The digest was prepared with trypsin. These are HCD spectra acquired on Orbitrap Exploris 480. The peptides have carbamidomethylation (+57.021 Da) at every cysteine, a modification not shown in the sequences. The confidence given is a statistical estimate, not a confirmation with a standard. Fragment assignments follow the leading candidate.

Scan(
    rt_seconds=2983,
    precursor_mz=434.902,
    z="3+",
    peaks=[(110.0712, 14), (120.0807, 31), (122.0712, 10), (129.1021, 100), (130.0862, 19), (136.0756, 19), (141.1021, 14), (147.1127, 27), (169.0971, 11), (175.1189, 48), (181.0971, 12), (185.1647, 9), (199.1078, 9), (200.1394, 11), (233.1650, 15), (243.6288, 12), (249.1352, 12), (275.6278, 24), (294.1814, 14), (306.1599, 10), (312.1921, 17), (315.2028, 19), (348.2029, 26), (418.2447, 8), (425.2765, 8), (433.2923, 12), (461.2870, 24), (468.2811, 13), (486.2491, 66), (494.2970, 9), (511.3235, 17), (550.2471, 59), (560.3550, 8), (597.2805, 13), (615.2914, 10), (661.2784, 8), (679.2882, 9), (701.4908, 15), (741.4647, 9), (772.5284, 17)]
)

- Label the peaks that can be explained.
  [(175.1189, "y1"), (200.1394, "b2"), (243.6288, "y4-CH4SO²⁺"), (275.6278, "y4²⁺"), (294.1814, "int(PTL-H2O)"), (306.1599, "y2"), (312.1921, "int(PTL)"), (425.2765, "int(PTLL)"), (486.2491, "y4-CH4SO"), (494.2970, "b5-NH3"), (511.3235, "b5"), (550.2471, "y4"), (615.2914, "y5-CH4SO"), (661.2784, "y5-H2O"), (679.2882, "y5")]

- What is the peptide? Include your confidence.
  * AKPTLLEPM[Oxidation]MR | 90%
* AKPTLLEPMM[Oxidation]R | 5%
Positional isomers that this scan does not fully resolve.

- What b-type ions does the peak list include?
  b2 and b5.

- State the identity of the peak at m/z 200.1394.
  m/z 200.1394: b2, the first 2 residues (AK), charge 1+.

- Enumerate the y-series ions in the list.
  y1, y2, y4 and y5.

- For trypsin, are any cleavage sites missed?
  No, none.